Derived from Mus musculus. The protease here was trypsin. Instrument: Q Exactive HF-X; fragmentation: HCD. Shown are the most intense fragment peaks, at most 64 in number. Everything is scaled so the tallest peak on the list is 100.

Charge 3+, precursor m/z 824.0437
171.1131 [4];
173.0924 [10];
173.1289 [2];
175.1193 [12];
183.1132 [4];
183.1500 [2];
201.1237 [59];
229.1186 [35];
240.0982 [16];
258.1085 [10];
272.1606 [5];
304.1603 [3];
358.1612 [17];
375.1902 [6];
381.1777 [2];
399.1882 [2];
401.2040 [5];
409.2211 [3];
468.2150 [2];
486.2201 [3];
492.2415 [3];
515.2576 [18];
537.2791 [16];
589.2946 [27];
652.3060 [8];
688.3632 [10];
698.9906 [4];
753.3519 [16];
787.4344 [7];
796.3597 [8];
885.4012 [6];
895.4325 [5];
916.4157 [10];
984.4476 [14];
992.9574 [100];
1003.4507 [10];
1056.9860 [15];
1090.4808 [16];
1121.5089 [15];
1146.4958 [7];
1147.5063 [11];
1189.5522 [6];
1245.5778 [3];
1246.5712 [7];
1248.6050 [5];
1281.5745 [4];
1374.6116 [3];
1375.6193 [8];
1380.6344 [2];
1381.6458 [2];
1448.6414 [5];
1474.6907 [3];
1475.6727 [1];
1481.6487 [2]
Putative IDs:
1. DLEQPSYRYEVSSYTDQFSR (prob. 99%)
PTMs: none | Molecular formula: C108H156N28O39 | Calculated monoisotopic mass: 2469.1084 Da | Matched intensity: 69% | Bonds covered: 13 of 19 | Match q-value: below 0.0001 | Source protein: Tight junction protein 1 (Tjp1, P39447) | Protein positions: 1053-1072 | Order not shown by the fragments: D1-L2, P5-R8, Y9-E10, F18-S19
Marked peaks: y1 at 175.1193, a2 at 201.1237, b2 at 229.1186, internal-EQ-H2O at 240.0982, internal-EQ at 258.1085, b3 at 358.1612, y3 at 409.2211, b4 at 486.2201, y4 at 537.2791, y5 at 652.3060, y6 at 753.3519, internal-PSYRYE at 796.3597, y7 at 916.4157, y16-NH3^2 at 984.4476, y16^2 at 992.9574, y8 at 1003.4507, y17^2 at 1056.9860, y9 at 1090.4808, y18^2 at 1121.5089, y10 at 1189.5522, b10 at 1281.5745, b11 at 1380.6344, b11+i at 1381.6458, y12 at 1481.6487